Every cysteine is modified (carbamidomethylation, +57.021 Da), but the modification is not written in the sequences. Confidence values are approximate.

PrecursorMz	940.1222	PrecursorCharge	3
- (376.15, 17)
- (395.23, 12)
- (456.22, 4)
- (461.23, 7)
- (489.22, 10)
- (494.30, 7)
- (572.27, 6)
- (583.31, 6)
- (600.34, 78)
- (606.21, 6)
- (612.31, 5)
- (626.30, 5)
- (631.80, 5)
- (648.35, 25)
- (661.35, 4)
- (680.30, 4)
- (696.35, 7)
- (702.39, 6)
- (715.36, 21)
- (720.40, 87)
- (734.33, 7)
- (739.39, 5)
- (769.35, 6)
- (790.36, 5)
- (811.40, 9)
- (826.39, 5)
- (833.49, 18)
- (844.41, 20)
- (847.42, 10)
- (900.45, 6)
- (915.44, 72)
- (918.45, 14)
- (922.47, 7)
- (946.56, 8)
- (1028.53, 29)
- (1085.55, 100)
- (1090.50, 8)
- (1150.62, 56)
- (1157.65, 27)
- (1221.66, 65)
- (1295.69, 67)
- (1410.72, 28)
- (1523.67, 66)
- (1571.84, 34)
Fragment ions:
* 600.34 = y_5
* 715.36 = y_6 +D
* 844.41 = y_7 +E
* 915.44 = y_8 +A
* 1028.53 = y_9 +L
* 1085.55 = y_10 +G
* 1295.69 = y_12 +PL
* 648.35 = y_12++
* 1410.72 = y_13 +D
* 376.15 = b_3 +PDY
* 734.33 = b_7
* 847.42 = b_8 +L
* 918.45 = b_9 +A
* 1090.50 = b_11 +GD
* 1523.67 = b_15
* 583.31 = y_5-NH3
* 826.39 = y_7-H2O
* 572.27 = b_5-H2O
* 900.45 = b_9-H2O
Best candidate: PDYLTGSLAGDNGFDPLGLAEDPENLK
How sure: confident
Modifications: none
Formula: C124H188N30O45
Monoisotopic mass: 2817.3345 Da
Explained intensity: 59%
Backbone bonds with an ion: 13 of 26
Measured neutral mass: 2817.345 Da

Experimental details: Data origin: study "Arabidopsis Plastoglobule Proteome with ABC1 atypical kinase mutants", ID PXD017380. The sample was prepared from Arabidopsis thaliana. Sample details: strain: Col-0; time: 2.5 weeks growth; medium: soil, 16 hour photoperiod. The protease here was trypsin. Acquired on Q Exactive.